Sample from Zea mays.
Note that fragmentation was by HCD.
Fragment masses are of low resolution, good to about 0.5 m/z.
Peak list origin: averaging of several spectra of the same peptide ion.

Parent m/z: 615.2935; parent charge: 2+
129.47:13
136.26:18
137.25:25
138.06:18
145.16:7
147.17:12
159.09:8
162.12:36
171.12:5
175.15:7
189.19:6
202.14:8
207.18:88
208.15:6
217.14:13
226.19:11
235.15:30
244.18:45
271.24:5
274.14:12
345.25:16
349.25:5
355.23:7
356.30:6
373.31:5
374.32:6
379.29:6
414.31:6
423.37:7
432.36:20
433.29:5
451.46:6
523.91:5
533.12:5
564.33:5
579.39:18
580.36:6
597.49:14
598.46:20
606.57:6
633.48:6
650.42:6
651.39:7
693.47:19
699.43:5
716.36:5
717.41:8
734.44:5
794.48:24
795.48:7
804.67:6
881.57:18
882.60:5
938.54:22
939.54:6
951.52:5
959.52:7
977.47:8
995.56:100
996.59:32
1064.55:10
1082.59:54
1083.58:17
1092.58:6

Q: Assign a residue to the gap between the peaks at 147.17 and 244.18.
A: gap=97.01; residue=proline (P); residue mass=97.05

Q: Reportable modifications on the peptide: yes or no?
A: Modifications to report: none.

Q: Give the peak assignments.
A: 147.17 [y1 +K], 244.18 [y2 +P], 345.25 [y3 +T], 432.36 [y4 +S], 579.39 [y5 +F], 693.47 [y6 +N], 794.48 [y7 +T], 881.57 [y8 +S], 938.54 [y9 +G], 995.56 [y10 +G], 1082.59 [y11 +S], 235.15 [b2 +FS], 349.25 [b4 +GG], 651.39 [b7 +STN], 1083.58 [b11], 226.19 [y2-H2O], 414.31 [y4-H2O], 977.47 [y10-H2O], 1064.55 [y11-H2O], 217.14 [b2-H2O], 274.14 [b3-H2O], 633.48 [b7-H2O], 207.18 [a2], 433.29 [y4 isotope], 580.36 [y5 isotope], 795.48 [y7 isotope], 882.60 [y8 isotope], 939.54 [y9 isotope], 996.59 [y10 isotope]

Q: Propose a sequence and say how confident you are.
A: FSGGSTNFSTPK
Estimated confidence: 99%
Could also be: n/a

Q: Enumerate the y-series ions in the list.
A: y1, y2, y3, y4, y5, y6, y7, y8, y9, y10 and y11.

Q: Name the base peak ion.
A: The ion y10 gives the peak at m/z 995.56; it corresponds to the last 10 residues (GGSTNFSTPK), charge 1+.

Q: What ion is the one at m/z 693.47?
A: The ion y6 accounts for m/z 693.47: the last 6 residues (NFSTPK), charge 1+.

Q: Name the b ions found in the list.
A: b2, b4, b7 and b11.